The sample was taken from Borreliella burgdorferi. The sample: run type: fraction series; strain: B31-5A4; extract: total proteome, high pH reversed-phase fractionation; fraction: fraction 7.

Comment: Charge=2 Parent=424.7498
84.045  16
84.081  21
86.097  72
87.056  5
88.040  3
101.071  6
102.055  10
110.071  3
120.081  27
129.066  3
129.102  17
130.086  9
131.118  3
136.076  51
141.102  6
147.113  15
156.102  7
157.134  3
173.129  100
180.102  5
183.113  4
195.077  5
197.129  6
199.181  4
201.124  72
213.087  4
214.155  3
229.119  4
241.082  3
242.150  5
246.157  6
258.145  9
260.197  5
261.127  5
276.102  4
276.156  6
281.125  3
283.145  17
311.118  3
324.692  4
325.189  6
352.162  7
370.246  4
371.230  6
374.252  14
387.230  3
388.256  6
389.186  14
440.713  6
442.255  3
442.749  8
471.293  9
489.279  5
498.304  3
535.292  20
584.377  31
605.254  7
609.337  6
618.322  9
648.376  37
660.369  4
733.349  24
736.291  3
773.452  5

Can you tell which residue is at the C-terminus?
K = lysine.

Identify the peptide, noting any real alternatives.
SLLM(+15.99)QIK - 0.99

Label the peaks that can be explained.
ion	m/z
imm(Q-NH3)	84.045
imm(K-NH3)	84.081
imm(L/I)	86.097
imm(Q)	101.071
y1-H2O	129.102
y1-NH3	130.086
y1	147.113
a2	173.129
b2-H2O	183.113
b2	201.124
internal-QI-CO	214.155
internal-QI	242.150
y2	260.197
internal-LM(+15.99)	261.127
internal-M(+15.99)Q	276.102
y5 2+	324.692
y3-H2O	370.246
y3-NH3	371.230
y3	388.256
internal-LM(+15.99)Q	389.186
y4-CH4SO	471.293
y4	535.292
y5-CH4SO	584.377
y5	648.376

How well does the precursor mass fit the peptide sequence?
Calculated m/z 424.7491 implies an error of +1.6 ppm.

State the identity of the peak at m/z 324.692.
At m/z 324.692: y5 2+, corresponding to the last 5 residues (LMQIK), charge 2+.

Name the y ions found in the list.
y1, y2, y3, y4 and y5.